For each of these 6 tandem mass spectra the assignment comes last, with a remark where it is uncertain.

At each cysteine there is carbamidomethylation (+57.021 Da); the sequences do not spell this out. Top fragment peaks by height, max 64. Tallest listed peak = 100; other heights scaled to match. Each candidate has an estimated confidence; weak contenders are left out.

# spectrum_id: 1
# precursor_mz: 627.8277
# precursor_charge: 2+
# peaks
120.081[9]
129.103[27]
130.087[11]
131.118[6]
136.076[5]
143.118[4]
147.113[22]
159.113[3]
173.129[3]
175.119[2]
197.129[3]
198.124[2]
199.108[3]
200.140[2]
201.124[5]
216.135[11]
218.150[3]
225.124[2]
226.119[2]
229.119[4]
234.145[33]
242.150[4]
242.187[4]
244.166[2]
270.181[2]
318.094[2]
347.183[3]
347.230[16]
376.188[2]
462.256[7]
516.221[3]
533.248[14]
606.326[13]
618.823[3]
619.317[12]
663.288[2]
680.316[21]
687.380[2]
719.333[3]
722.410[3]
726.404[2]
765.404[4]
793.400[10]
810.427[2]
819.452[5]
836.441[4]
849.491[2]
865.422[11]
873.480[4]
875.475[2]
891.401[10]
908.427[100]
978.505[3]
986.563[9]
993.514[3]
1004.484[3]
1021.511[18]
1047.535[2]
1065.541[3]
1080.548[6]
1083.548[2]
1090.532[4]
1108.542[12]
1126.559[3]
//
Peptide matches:
* KLT(+79.97)MSGIPLSK (55%)
* KLTMS(+79.97)GIPLSK (40%)
Peak identities (best match):
- b8, 908.427
- y2, 234.145
- y1-H2O, 129.103
- y1, 147.113
- b9, 1021.511
- y3, 347.230
- p-NH3^2, 619.317
- b10, 1108.542
- y1-NH3, 130.087
- y2-H2O, 216.135
- b8-NH3, 891.401
- a10, 1080.548
- internal-LS, 201.124
- b10-H2O, 1090.532
- b2, 242.187
- b9-NH3, 1004.484
- p-H2O^2, 618.823
- a9, 993.514
- y10, 1126.559
- internal-LS-CO, 173.129
- y5-H2O^2, 270.181

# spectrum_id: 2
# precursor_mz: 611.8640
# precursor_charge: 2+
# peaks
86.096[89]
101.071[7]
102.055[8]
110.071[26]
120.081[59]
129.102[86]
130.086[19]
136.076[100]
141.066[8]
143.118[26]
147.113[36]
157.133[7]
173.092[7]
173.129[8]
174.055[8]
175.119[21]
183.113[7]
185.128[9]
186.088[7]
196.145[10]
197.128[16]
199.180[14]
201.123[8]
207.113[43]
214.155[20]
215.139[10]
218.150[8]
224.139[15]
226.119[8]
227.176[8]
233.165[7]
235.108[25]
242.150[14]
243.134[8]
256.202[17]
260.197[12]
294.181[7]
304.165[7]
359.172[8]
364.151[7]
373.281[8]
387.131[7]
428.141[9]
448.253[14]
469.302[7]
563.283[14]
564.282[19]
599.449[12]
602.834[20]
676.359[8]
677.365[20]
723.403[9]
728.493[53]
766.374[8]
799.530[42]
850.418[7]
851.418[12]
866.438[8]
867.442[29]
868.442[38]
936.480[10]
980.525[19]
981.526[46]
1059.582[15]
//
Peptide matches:
* KLGIGVT(+79.97)TLLK (60%)
* KLGIGVTT(+79.97)LLK (40%)
Peak identities (best match):
- imm L/I, 86.096
- y1-H2O, 129.102
- y9, 981.526
- y1, 147.113
- p-H2O^2, 602.834
- y1-NH3, 130.086
- b10-NH3, 1059.582
- y2, 260.197
- y3, 373.281
- b8, 850.418
- b5, 469.302

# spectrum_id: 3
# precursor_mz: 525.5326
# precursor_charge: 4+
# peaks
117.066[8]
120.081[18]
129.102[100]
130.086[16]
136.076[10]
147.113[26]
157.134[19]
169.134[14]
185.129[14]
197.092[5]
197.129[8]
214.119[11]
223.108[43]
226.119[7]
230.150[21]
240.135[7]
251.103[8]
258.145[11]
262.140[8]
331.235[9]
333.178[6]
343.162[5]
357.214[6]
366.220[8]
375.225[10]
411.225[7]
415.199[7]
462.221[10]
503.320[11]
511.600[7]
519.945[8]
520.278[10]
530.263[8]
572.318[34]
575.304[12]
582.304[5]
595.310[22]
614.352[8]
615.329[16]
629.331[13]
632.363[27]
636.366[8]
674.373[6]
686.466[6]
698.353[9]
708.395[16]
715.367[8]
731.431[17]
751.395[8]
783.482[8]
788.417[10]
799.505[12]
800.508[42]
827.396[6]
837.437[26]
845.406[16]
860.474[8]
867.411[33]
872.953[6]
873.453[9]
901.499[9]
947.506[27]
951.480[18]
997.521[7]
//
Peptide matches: no peptide assigned

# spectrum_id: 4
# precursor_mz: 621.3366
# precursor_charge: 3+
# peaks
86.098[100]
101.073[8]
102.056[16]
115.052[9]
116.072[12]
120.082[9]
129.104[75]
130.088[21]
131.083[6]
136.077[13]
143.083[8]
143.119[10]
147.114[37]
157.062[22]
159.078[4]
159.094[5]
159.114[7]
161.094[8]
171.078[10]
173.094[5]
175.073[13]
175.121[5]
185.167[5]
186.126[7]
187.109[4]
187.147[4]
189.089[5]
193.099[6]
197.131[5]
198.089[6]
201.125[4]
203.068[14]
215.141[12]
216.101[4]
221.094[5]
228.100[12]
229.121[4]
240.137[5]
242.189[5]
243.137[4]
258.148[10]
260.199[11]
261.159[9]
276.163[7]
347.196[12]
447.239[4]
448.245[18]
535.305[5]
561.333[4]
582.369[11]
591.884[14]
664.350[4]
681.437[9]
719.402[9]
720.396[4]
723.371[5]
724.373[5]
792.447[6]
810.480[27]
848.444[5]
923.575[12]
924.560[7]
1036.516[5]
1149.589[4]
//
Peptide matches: unknown

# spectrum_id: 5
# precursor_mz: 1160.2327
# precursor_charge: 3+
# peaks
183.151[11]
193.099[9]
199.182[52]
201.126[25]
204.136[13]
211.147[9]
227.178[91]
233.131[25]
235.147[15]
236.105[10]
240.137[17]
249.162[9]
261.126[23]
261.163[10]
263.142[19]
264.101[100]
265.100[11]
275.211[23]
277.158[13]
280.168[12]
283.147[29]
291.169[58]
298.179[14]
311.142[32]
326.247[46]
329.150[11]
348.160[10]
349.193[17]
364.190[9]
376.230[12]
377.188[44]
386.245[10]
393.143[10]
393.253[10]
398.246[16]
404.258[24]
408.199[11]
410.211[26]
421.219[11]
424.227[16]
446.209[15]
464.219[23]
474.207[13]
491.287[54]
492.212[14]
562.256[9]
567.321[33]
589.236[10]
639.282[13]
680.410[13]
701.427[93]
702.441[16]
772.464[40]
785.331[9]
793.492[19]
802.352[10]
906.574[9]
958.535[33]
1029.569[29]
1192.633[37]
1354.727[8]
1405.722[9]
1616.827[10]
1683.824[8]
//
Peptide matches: unidentified

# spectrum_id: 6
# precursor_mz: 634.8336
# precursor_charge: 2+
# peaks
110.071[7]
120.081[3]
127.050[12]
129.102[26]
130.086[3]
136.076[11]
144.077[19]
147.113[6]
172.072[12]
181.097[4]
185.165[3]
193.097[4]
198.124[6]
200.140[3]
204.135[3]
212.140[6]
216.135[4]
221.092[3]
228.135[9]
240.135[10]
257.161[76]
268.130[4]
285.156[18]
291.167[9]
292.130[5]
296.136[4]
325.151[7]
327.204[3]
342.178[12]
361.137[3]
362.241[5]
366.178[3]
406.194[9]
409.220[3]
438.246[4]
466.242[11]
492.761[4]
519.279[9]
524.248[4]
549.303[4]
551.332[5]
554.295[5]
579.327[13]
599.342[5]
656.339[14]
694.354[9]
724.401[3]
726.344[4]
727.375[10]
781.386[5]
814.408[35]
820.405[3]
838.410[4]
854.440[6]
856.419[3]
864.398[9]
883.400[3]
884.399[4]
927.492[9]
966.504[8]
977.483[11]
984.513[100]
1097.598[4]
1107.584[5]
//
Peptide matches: unidentified

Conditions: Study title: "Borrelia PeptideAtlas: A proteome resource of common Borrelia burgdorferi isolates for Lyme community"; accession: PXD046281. The material is from Borreliella burgdorferi. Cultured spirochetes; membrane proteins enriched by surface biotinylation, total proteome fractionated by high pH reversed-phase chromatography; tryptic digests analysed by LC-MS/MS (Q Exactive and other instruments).